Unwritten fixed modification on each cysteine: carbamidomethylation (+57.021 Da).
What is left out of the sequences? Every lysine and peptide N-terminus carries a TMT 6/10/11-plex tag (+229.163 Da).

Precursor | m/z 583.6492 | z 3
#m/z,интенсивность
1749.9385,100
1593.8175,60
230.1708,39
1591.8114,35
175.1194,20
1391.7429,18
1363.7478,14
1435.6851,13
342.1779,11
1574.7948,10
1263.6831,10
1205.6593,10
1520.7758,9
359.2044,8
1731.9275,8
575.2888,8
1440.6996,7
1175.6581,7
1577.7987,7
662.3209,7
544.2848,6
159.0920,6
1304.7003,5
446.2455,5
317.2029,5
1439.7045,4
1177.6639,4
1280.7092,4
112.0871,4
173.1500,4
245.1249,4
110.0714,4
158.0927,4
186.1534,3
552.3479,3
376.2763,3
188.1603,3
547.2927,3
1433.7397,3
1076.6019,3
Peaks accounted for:
m/z 175.1194: y_1 +R
m/z 359.2044: y_3 +PS
m/z 544.2848: y_5 +GQ
m/z 317.2029: b_1 +S
m/z 446.2455: b_2 +E
m/z 575.2888: b_3 +E
m/z 662.3209: b_4 +S
m/z 1205.6593: b_6 +WK
m/z 158.0927: y_1-NH3
m/z 245.1249: y_2-NH3
m/z 342.1779: y_3-NH3
m/z 547.2927: a_3
m/z 1177.6639: a_6
m/z 112.0871: Imm-R-NH3
m/z 159.0920: Imm-W
m/z 230.1708: intact tag
Likeliest peptide: SEESWKGQPSR (0.99)
Chemical formula: C70[13C]8H123N19[15N]2O24; Calculated monoisotopic mass: 1747.9259 Da; Precursor error: -0.1 ppm; Explained intensity: 30%; Source protein: OTU domain-containing protein 4 (OTUD4, Q01804); Species: Homo sapiens; Order taken from the database: W5-K6, G7-Q8, P9-S10

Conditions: The sample was sourced from Homo sapiens. Sample details: strain: iPSC line with NKX2-1 GFP and SFTPC tdTomato reporters; material: iPSC-derived alveolar epithelial type 2 cells; genotype: doxycycline-inducible KRAS G12D in AAVS1; extract: whole proteome; tmt mix: doxycycline vs vehicle. Digestion was done with trypsin. MS instrument: Q Exactive HF-X. Note that fragments of known charge are reported as if singly charged.